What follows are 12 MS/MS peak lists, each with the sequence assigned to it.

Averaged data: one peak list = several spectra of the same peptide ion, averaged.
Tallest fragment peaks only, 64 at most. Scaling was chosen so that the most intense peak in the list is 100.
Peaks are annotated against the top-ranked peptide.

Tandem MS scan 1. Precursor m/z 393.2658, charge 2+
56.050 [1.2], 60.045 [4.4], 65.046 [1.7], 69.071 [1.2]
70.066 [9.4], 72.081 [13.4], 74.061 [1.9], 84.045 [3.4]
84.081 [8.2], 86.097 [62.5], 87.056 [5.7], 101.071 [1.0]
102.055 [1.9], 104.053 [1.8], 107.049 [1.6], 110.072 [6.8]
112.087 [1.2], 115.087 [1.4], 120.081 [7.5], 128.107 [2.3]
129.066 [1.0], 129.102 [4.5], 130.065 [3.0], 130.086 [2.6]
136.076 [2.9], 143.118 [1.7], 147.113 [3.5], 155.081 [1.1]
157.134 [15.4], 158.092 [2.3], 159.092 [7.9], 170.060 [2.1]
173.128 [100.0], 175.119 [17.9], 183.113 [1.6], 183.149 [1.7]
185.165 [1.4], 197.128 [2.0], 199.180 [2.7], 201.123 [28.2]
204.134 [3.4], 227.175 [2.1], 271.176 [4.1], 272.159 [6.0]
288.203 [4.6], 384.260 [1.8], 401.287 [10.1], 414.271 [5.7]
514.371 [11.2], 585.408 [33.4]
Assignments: 60.045 a1, 86.097 imm(L/I), 112.087 imm(R-NH3), 158.092 y1-NH3, 173.128 a2, 175.119 y1, 183.113 b2-H2O, 199.180 int LL-CO, 201.123 b2, 227.175 int LL, 271.176 y2-NH3, 272.159 b3, 288.203 y2, 384.260 parent-H2O^2+, 401.287 y3, 514.371 y4, 585.408 y5
Best candidate: SLALLLR, confident
Formula: C36H68N10O9; Share of listed intensity explained: 69%; Residues whose order the peaks leave open: S1-L2

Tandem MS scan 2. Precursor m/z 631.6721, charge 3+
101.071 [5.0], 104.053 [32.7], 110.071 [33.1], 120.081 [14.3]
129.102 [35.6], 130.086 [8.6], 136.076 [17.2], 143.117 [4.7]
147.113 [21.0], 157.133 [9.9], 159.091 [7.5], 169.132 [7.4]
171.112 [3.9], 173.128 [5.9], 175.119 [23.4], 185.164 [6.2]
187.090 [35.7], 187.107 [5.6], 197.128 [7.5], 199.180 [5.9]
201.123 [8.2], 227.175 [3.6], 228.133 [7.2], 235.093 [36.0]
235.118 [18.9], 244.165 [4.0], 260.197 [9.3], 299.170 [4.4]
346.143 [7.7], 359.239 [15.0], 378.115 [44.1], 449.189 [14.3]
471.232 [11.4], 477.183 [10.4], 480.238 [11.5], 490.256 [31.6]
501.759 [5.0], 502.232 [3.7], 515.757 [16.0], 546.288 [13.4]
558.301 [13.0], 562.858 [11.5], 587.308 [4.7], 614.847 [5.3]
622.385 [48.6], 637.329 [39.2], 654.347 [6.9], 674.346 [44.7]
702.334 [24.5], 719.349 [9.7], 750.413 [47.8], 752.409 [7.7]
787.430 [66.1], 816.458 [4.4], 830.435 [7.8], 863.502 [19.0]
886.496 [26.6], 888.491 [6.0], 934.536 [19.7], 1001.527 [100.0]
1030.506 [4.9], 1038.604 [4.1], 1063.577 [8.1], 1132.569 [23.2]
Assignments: 120.081 imm(F), 136.076 imm(Y), 159.091 imm(W), 175.119 y1, 359.239 y3, 471.232 b7-H2O^2+, 480.238 b7^2+, 490.256 b3, 515.757 b8^2+, 587.308 b4, 637.329 y5, 654.347 int PDKEAI, 674.346 a5, 702.334 b5, 750.413 y6, 830.435 b6, 863.502 y7, 934.536 y8, 1030.506 b8, 1063.577 y9
Best candidate: RFWPDKEAILYDALR, confident
Formula: C89H133N23O23; Share of listed intensity explained: 33%; Residues whose order the peaks leave open: R1-W3, Y11-D12, A13-L14

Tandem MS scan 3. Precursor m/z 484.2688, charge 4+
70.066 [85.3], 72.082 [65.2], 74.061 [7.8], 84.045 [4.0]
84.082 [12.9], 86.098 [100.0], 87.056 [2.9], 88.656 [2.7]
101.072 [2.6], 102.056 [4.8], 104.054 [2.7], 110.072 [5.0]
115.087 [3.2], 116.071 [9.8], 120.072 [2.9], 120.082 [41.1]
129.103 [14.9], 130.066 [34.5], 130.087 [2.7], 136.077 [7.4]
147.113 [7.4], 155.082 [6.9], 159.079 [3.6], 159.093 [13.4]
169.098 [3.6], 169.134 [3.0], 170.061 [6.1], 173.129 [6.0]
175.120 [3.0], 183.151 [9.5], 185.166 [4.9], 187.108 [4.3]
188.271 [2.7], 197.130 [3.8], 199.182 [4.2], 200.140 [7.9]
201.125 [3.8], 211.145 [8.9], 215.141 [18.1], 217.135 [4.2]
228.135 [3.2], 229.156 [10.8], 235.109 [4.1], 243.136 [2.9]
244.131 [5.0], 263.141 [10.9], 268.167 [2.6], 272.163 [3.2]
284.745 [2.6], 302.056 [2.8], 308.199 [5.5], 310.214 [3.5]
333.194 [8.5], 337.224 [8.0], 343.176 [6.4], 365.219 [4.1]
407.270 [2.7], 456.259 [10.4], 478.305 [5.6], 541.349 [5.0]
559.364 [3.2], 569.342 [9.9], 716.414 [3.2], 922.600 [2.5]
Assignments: 72.082 imm(V), 74.061 y1^2+, 84.045 imm(E-H2O), 84.082 imm(K-NH3), 86.098 imm(L/I), 102.056 imm(E), 120.082 imm(F), 129.103 y1-H2O, 130.087 y1-NH3, 147.113 y1, 159.079 int GT, 159.093 imm(W), 173.129 int TV-CO, 201.125 int TV, 215.141 int EL-CO, 243.136 int EL, 333.194 y2, 343.176 b3, 456.259 b4, 541.349 y4-H2O, 559.364 y4, 569.342 b5, 716.414 b6
Best candidate: RGELLFGTVDTWLIWK, fairly confident
Formula: C93H140N22O23; Share of listed intensity explained: 53%; Residues whose order the peaks leave open: R1-E3, G7-W12

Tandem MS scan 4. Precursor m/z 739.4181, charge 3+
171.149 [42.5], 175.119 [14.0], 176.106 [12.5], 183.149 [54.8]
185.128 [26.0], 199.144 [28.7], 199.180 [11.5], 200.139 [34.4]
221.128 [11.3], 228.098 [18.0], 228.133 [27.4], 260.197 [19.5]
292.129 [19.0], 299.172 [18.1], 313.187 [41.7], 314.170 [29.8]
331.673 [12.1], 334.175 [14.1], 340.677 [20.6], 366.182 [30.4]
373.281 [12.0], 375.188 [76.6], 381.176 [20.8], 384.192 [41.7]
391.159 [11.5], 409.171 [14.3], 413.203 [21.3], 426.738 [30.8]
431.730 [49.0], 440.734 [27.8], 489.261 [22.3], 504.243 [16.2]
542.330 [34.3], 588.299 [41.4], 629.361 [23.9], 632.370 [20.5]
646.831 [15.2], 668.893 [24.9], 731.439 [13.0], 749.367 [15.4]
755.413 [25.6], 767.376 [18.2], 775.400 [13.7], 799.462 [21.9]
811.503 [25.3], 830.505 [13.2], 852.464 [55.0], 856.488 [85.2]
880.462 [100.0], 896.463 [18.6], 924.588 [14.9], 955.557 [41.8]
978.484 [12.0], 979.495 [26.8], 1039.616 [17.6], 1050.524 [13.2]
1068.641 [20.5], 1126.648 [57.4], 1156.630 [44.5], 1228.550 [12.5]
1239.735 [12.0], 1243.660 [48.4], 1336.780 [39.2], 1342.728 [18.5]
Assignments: 260.197 y2, 331.673 b6-H2O^2+, 340.677 b6^2+, 373.281 y3, 375.188 b7-H2O^2+, 384.192 b7^2+, 413.203 int PISD, 431.730 b8-H2O^2+, 440.734 b8^2+, 489.261 b9^2+, 646.831 b12^2+, 668.893 y12^2+, 749.367 b7-H2O, 767.376 b7, 811.503 y7, 852.464 a8, 880.462 b8, 924.588 y8, 1039.616 y9, 1126.648 y10, 1239.735 y11, 1336.780 y12
Best candidate: RIEHGSSLPISDLSTHIILK, confident
Formula: C98H166N28O30; Share of listed intensity explained: 39%; Residues whose order the peaks leave open: R1-S6, S14-I17, L19-K20

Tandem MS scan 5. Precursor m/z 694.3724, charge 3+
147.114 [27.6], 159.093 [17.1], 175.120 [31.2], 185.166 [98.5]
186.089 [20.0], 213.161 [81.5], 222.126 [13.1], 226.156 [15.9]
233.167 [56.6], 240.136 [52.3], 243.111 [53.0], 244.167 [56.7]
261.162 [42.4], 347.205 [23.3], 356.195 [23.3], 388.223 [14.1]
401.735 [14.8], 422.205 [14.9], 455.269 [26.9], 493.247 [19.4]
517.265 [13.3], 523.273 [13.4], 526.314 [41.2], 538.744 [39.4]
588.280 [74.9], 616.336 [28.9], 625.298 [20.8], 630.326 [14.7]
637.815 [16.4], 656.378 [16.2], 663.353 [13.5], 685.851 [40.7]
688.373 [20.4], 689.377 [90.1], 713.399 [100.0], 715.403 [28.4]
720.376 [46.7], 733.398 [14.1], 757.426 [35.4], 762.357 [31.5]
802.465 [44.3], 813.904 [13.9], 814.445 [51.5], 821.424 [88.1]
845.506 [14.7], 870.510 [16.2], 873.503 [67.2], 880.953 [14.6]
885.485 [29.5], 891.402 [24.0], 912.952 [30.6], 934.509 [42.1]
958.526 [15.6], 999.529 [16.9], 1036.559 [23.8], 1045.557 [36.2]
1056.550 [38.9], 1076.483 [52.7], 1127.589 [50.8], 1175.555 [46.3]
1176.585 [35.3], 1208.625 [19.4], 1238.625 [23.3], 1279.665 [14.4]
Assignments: 147.114 y1, 226.156 y2-H2O, 244.167 y2, 388.223 y4, 401.735 b7^2+, 517.265 y5, 526.314 b5, 616.336 y6, 688.373 parent-H2O^3+, 689.377 b6, 715.403 y7, 733.398 b13^2+, 802.465 b7, 845.506 a8, 873.503 b8, 958.526 y9, 1036.559 b9, 1045.557 y10, 1208.625 y11, 1238.625 b11, 1279.665 y12
Best candidate: RNALAYLAYSDKVVEGSPK, confident
Formula: C93H149N25O29; Share of listed intensity explained: 28%; Residues whose order the peaks leave open: R1-A5, G16-S17

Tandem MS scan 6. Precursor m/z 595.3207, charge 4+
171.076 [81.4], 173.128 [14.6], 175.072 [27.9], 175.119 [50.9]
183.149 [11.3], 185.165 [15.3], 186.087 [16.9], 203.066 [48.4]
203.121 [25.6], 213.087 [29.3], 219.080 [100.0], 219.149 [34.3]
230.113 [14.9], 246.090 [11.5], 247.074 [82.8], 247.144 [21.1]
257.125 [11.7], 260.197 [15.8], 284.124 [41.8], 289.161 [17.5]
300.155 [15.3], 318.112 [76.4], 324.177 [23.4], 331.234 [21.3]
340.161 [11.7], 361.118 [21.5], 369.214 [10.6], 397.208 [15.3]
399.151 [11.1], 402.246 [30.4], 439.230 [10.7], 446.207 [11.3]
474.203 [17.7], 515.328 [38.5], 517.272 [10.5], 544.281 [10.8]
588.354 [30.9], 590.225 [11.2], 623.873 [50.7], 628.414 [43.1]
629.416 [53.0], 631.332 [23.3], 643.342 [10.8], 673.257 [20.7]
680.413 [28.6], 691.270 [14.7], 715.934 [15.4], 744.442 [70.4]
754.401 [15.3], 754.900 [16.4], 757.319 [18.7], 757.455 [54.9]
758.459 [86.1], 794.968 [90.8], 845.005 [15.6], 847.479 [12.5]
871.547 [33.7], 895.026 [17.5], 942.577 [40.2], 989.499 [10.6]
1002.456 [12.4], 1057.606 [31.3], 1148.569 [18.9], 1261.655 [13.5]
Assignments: 175.072 a2, 175.119 y1, 186.087 int GGA, 203.066 b2, 230.113 int TGA, 246.090 int MGG, 257.125 int GGAA, 361.118 int DMGG, 588.354 y10^2+, 590.225 b7, 623.873 y11^2+, 673.257 b8-H2O, 680.413 y12^2+, 691.270 b8, 715.934 y13^2+, 744.442 y14^2+, 794.968 y15^2+, 895.026 y17^2+
Best candidate: SDMGGAATVTGALAFAITRGLNKR, fairly confident
Formula: C101H172N32O32S; Share of listed intensity explained: 30%; Residues whose order the peaks leave open: S1-D2, M3-A7, F15-K23

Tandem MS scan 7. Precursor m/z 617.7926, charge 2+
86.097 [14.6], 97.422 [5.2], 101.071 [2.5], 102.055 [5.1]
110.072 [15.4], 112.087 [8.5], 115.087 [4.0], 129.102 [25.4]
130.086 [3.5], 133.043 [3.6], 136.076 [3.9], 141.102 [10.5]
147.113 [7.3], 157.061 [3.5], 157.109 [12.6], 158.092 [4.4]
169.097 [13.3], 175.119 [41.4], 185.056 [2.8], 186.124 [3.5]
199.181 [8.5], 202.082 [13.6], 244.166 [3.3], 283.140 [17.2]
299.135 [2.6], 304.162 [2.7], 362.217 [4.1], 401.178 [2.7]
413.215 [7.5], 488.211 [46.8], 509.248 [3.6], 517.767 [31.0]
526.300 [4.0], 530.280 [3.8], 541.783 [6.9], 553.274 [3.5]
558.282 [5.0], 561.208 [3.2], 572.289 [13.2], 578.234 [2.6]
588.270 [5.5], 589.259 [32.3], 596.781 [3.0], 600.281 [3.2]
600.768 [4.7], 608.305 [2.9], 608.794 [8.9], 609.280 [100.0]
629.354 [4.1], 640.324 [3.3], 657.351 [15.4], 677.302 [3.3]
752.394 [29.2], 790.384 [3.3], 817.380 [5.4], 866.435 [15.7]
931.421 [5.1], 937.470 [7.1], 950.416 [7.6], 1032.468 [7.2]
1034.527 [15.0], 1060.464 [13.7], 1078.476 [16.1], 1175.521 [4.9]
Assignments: 86.097 imm(L/I), 101.071 imm(Q), 102.055 imm(E), 112.087 imm(R-NH3), 133.043 imm(C(cam)), 157.109 y1-H2O, 158.092 y1-NH3, 175.119 y1, 304.162 y2, 401.178 y3-NH3, 530.280 a4, 558.282 b4, 561.208 y4-NH3, 578.234 y4, 609.280 parent-NH3^2+, 629.354 a5, 640.324 b5-NH3, 657.351 b5, 677.302 y5, 790.384 y6, 817.380 b6, 931.421 b7, 950.416 y7, 1032.468 a8, 1060.464 b8, 1078.476 y8
Best candidate: RQC[+57.0215]LVC[+57.0215]NER, confident
Formula: C47H83N19O16S2; Share of listed intensity explained: 43%; Residues whose order the peaks leave open: none

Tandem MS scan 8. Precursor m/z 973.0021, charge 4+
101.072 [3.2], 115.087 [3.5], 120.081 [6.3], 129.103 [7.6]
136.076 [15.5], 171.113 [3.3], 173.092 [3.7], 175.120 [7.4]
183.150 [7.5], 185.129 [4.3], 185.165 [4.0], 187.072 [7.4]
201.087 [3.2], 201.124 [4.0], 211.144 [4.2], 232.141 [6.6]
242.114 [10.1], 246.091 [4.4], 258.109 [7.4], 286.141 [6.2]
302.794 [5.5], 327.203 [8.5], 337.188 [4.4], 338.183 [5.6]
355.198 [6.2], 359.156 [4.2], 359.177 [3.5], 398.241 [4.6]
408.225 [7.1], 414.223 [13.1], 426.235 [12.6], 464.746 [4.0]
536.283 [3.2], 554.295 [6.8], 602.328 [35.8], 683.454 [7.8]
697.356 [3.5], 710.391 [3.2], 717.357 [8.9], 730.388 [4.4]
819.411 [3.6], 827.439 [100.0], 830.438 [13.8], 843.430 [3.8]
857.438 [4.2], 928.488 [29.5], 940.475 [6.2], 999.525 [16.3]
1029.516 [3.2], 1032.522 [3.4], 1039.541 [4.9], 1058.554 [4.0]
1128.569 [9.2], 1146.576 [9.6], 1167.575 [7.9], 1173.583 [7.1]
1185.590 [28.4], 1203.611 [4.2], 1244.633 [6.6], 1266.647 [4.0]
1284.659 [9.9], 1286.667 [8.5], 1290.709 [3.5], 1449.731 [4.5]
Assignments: 101.072 imm(Q), 136.076 imm(Y), 173.092 int AT, 175.120 y1, 183.150 int PL-CO, 185.129 int LA, 187.072 int GE, 201.087 int EA, 201.124 int TV, 211.144 int PL, 232.141 y2, 242.114 b3, 258.109 int GEA, 286.141 int VGE, 327.203 a4, 337.188 b4-H2O, 355.198 b4, 359.156 int GEAT, 398.241 a5, 408.225 b5-H2O, 414.223 y8^2+, 426.235 b5, 464.746 y9^2+, 536.283 b6-H2O, 554.295 b6, 602.328 y6, 717.357 b7, 730.388 y7, 827.439 y8, 830.438 b8, 928.488 y9, 999.525 y10, 1058.554 b10, 1128.569 y11, 1146.576 b21^2+, 1167.575 y12-H2O, 1173.583 b11, 1185.590 y12, 1244.633 b23-H2O^2+, 1266.647 y13-H2O, 1284.659 y13, 1286.667 b12, 1449.731 b13
Best candidate: SGPLAQYIVEDIYVSGVKEENITVVGEATPQPSSVGR, confident
Formula: C171H274N44O59; Share of listed intensity explained: 83%; Residues whose order the peaks leave open: S1-P3, V9-E10, V14-N21, I22-V24, P32-V35

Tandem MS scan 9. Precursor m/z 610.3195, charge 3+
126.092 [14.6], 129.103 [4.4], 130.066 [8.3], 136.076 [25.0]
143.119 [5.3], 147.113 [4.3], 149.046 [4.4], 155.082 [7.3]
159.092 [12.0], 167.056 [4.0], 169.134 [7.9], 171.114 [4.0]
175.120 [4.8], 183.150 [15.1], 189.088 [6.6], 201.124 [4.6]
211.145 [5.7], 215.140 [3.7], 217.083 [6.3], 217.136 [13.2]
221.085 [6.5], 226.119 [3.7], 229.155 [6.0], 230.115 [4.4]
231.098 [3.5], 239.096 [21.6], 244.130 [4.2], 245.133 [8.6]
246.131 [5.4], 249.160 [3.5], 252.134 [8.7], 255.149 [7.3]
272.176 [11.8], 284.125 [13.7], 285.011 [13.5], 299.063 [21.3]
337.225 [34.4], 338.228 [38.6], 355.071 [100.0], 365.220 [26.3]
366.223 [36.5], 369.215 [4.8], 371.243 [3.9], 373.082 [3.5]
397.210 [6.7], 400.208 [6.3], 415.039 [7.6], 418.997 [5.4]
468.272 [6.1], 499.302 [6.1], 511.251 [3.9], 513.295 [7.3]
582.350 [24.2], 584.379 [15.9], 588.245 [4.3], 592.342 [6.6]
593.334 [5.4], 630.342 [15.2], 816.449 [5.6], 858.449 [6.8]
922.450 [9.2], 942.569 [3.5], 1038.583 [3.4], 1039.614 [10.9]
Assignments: 129.103 y1-H2O, 147.113 y1, 159.092 imm(W), 189.088 a2, 217.083 b2, 584.379 y5, 942.569 y9, 1039.614 y10
Best candidate: SETASWQPSASIPNLLK, fairly confident
Formula: C81H129N21O27; Share of listed intensity explained: 9%; Residues whose order the peaks leave open: S1-E2, T3-Q7, S9-I12, P13-L16

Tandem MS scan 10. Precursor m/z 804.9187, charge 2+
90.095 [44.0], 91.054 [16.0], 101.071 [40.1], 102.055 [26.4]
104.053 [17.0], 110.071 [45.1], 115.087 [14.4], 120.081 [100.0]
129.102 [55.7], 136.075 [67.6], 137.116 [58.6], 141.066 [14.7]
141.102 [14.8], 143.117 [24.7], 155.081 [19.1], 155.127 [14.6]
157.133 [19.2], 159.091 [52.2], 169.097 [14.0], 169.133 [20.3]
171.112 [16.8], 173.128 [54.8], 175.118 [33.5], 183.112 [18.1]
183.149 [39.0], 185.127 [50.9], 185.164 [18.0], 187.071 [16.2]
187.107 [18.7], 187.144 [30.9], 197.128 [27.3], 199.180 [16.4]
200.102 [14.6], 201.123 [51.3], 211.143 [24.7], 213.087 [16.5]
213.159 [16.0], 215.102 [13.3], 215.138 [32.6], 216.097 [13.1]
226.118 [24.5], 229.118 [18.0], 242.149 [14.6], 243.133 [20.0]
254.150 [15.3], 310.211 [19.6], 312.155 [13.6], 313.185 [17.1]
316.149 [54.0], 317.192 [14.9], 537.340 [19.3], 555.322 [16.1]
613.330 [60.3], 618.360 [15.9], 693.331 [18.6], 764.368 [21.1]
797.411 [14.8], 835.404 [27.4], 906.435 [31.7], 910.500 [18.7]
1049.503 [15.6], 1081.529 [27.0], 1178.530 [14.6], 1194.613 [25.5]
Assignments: 102.055 imm(E), 104.053 imm(M), 120.081 imm(F), 173.128 a2, 175.118 y1, 183.112 b2-H2O, 201.123 b2, 316.149 b3, 1081.529 y8, 1194.613 y9
Best candidate: SIDVLEEMLEKFR, fairly confident
Formula: C71H117N17O23S; Share of listed intensity explained: 23%; Residues whose order the peaks leave open: S1-I2, E6-F12

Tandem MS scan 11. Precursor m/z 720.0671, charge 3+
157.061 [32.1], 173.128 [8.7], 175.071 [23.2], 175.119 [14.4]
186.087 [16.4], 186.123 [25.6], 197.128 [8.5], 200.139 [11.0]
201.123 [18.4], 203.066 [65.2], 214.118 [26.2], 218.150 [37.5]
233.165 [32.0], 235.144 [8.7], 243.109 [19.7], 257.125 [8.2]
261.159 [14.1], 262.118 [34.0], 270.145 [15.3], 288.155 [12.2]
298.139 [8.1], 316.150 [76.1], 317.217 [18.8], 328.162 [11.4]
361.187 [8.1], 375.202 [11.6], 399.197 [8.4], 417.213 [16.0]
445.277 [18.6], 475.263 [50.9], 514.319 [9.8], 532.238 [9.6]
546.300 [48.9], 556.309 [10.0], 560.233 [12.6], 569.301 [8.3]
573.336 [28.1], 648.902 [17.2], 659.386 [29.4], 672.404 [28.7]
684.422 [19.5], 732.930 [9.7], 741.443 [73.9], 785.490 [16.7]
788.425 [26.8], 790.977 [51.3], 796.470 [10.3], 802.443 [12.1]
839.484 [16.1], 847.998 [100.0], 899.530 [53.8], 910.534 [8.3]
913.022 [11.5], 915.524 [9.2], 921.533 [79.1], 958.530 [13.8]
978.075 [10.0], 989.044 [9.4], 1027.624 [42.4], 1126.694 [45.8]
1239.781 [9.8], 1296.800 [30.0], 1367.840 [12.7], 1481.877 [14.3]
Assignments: 175.071 a2, 186.087 int NA, 186.123 int VN-CO, 200.139 y2-H2O, 201.123 y2-NH3, 203.066 b2, 214.118 int VN, 218.150 y2, 233.165 int LF-CO, 243.109 int NAG, 257.125 int QQ, 261.159 int LF, 288.155 a3, 298.139 b3-H2O, 316.150 b3, 317.217 y3, 445.277 y4, 514.319 y9^2+, 556.309 y5-NH3, 560.233 b5-H2O, 573.336 y5, 648.902 y12^2+, 672.404 y6, 684.422 y13^2+, 732.930 y14-NH3^2+, 741.443 y14^2+, 785.490 y7, 790.977 y15^2+, 899.530 y8, 1027.624 y9, 1126.694 y10, 1239.781 y11, 1296.800 y12, 1367.840 y13, 1481.877 y14
Best candidate: SDLFN[+0.9840]VNAGIVKNLVQQVAK, confident
Formula: C96H160N26O30; Share of listed intensity explained: 59%; Residues whose order the peaks leave open: S1-D2, F4-N5, A19-K20

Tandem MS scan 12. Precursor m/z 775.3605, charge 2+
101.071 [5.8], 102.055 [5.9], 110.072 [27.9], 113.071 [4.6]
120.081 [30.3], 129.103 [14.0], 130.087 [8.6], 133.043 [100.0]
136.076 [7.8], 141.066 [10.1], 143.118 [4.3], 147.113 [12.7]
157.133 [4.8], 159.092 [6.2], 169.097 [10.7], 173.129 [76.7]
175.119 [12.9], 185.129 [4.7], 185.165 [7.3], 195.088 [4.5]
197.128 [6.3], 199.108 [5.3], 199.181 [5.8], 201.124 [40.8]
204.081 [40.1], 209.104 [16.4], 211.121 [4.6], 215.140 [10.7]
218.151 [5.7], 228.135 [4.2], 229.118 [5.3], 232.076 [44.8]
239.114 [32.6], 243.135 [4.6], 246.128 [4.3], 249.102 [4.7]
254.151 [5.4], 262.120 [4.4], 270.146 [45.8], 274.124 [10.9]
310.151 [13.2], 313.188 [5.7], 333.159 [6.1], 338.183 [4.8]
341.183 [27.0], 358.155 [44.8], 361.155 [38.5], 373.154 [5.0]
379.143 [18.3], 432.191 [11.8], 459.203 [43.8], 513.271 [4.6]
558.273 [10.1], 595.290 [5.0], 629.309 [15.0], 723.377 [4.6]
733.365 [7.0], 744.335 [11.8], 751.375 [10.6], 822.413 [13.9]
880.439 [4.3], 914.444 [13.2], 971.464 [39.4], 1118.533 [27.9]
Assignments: 110.072 imm(H), 120.081 imm(F), 133.043 imm(C(cam)), 173.129 a2, 201.124 b2, 204.081 int C[+57.0215]A-CO, 209.104 int HA, 211.121 int TH-CO, 228.135 int GGL, 229.118 int LD, 232.076 int C[+57.0215]A, 239.114 int TH, 246.128 int LC[+57.0215]-CO, 262.120 int FGG, 274.124 int LC[+57.0215], 310.151 int THA, 333.159 a3, 338.183 int VTH, 358.155 y3, 361.155 b3, 379.143 int C[+57.0215]AF, 432.191 b4, 459.203 y4, 558.273 y5, 595.290 y12^2+, 629.309 y6, 744.335 y7, 914.444 y9, 971.464 y10, 1118.533 y11
Best candidate: SLC[+57.0215]AFGGLDAVTHAM, confident
Formula: C66H104N18O21S2; Share of listed intensity explained: 71%; Residues whose order the peaks leave open: S1-L2, G7-L8, H13-M15

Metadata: The material is from Escherichia coli. Ion dissociation was performed by HCD.